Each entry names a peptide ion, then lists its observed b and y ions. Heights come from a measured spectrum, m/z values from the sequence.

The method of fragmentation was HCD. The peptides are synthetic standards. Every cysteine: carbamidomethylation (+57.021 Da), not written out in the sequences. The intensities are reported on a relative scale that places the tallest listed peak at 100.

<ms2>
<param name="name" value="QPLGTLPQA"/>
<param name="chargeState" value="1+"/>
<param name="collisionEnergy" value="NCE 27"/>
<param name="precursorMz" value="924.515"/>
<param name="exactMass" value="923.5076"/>
<masses>218.11 226.12 315.17 339.20 396.22 428.25 497.27 610.36 707.41 796.46</masses>
<heights>2.5 12.2 100.0 8.8 2.5 11.2 7.2 47.5 3.3 3.2</heights>
<ann>"y2" "b2" "y3" "b3" "b4" "y4" "b5" "b6" "b7" "y8"</ann>
</ms2>

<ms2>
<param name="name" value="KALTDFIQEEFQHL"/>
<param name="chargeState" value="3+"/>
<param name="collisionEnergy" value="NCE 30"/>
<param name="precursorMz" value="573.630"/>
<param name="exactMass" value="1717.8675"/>
<masses>132.10 200.14 269.16 272.65 313.22 337.17 338.69 395.23 397.22 401.69 414.27 459.26 465.72 522.26 523.78 529.30 544.29 588.30 673.33 676.37 789.45 802.37 917.51 930.43 1043.52 1046.55 1175.59</masses>
<heights>5.8 0.8 29.9 2.7 3.9 0.7 1.7 3.6 7.5 0.8 2.3 2.3 6.9 1.6 2.2 18.7 21.8 0.5 20.7 100.0 35.9 36.3 7.4 17.8 1.0 2.1 1.1</heights>
<ann>"y1" "b2" "y2" "y4++" "b3" "y5++" "b6++" "b7++" "y3" "y6++" "b4" "b8++" "y7++" "y8++" "b9++" "b5" "y4" "b10++" "y5" "b6" "b7" "y6" "b8" "y7" "y8" "b9" "b10"</ann>
</ms2>

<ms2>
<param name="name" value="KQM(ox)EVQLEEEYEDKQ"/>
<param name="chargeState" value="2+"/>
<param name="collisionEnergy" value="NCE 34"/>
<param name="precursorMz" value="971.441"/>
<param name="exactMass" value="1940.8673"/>
<masses>147.08 257.16 275.17 390.20 404.20 437.23 519.24 533.24 566.27 632.31 682.30 760.37 811.35 873.45 940.39 1002.49 1069.43 1131.54 1182.52 1260.58 1310.57</masses>
<heights>53.1 30.0 100.0 68.0 16.3 8.4 18.0 17.1 7.1 47.1 53.2 30.6 21.0 31.8 18.1 21.7 20.8 8.1 18.3 18.5 11.5</heights>
<ann>"y1" "b2" "y2" "y3" "b3" "b7++" "y4" "b4" "b9++" "b5" "y5" "b6" "y6" "b7" "y7" "b8" "y8" "b9" "y9" "b10" "y10"</ann>
</ms2>

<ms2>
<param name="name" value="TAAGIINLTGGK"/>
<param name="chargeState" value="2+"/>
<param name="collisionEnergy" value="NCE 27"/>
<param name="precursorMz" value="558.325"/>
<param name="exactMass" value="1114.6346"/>
<masses>147.11 173.09 204.13 244.13 261.16 301.15 351.71 362.20 408.25 414.23 472.28 475.29 507.80 527.32 589.33 702.41 815.50 872.52 943.56</masses>
<heights>17.8 100.0 6.1 31.4 15.0 27.5 2.8 13.3 6.4 20.8 24.2 7.5 3.4 3.9 37.9 81.0 11.3 40.9 63.8</heights>
<ann>"y1" "b2" "y2" "b3" "y3" "b4" "y7++" "y4" "y8++" "b5" "y10++" "y5" "y11++" "b6" "y6" "y7" "y8" "y9" "y10"</ann>
</ms2>

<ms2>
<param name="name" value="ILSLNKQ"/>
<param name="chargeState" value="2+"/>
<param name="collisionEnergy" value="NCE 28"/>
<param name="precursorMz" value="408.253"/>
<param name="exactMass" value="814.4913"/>
<masses>147.08 227.18 275.17 314.21 389.21 502.30 589.33 702.41</masses>
<heights>8.9 35.2 33.5 4.2 26.2 10.1 100.0 33.2</heights>
<ann>"y1" "b2" "y2" "b3" "y3" "y4" "y5" "y6"</ann>
</ms2>

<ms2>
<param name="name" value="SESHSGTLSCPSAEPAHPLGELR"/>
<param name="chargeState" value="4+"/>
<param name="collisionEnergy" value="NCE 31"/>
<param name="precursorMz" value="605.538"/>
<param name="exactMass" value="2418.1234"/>
<masses>175.12 217.08 288.20 342.71 397.22 400.18 411.24 441.17 443.70 446.75 458.58 474.27 495.28 511.92 523.71 528.20 559.80 585.23 587.35 595.32 638.84 684.40 686.27 687.36 767.38 799.36 810.89 821.46 868.37 886.39 892.50 989.55 1046.42 1189.63 1276.66</masses>
<heights>3.8 3.3 14.7 11.0 0.9 3.8 6.9 3.5 6.1 1.5 43.2 4.7 29.5 6.7 2.8 3.1 5.2 1.3 2.5 16.1 23.7 37.7 11.1 100.0 4.0 11.3 1.3 4.4 21.5 12.8 1.5 21.8 5.4 1.2 1.4</heights>
<ann>"y1" "b2" "y2" "y6++" "y11+++" "b8++" "y7++" "b4" "b9++" "y8++" "y13+++" "y4" "y9++" "y14+++" "b10++" "b5" "y10++" "b6" "y5" "y11++" "y12++" "y6" "b7" "y13++" "y14++" "b8" "y15++" "y7" "b17++" "b9" "y8" "y9" "b10" "y11" "y12"</ann>
</ms2>

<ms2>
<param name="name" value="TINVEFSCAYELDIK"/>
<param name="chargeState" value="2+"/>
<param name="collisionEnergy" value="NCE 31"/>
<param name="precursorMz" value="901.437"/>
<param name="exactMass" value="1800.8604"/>
<masses>147.11 215.14 260.20 329.18 375.22 428.25 488.31 557.29 617.35 780.41 851.45 1011.48 1098.51 1245.58 1374.62 1473.69 1587.74</masses>
<heights>18.7 64.4 18.4 100.0 18.1 19.5 21.3 7.3 24.2 21.6 6.3 17.5 42.0 45.2 42.1 7.2 6.0</heights>
<ann>"y1" "b2" "y2" "b3" "y3" "b4" "y4" "b5" "y5" "y6" "y7" "y8" "y9" "y10" "y11" "y12" "y13"</ann>
</ms2>

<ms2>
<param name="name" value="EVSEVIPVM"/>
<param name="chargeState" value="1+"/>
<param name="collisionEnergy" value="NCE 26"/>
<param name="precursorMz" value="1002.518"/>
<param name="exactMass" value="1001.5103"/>
<masses>150.06 229.12 249.13 316.15 346.18 445.19 459.26 544.26 657.35 754.40 774.41 853.47</masses>
<heights>0.2 2.4 1.5 18.6 50.6 29.3 20.5 100.0 48.3 3.4 0.5 3.7</heights>
<ann>"y1" "b2" "y2" "b3" "y3" "b4" "y4" "b5" "b6" "b7" "y7" "b8"</ann>
</ms2>

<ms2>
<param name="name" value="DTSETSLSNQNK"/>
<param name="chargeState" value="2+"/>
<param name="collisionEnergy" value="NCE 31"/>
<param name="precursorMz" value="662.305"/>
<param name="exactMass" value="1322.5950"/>
<masses>147.11 217.08 261.16 304.11 389.21 433.16 446.23 503.26 534.20 590.29 604.79 621.24 703.37 790.41 891.45 1020.50 1063.45 1107.53</masses>
<heights>15.6 72.9 20.8 7.7 8.6 11.2 5.3 24.7 9.7 85.0 4.8 3.8 41.6 86.4 100.0 23.5 4.1 41.0</heights>
<ann>"y1" "b2" "y2" "b3" "y3" "b4" "y8++" "y4" "b5" "y5" "y11++" "b6" "y6" "y7" "y8" "y9" "b10" "y10"</ann>
</ms2>

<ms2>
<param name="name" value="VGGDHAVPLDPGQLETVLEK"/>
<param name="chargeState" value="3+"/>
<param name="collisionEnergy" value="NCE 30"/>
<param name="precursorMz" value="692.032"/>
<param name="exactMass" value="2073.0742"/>
<masses>147.11 157.10 389.24 466.20 537.24 557.31 589.36 636.31 718.40 831.48 846.45 961.47 1016.56 1113.61</masses>
<heights>28.4 6.0 10.2 9.4 32.8 100.0 15.6 91.8 23.9 33.0 20.8 71.5 21.8 32.6</heights>
<ann>"y1" "b2" "y3" "b5" "b6" "y10++" "y5" "b7" "y6" "y7" "b9" "b10" "y9" "y10"</ann>
</ms2>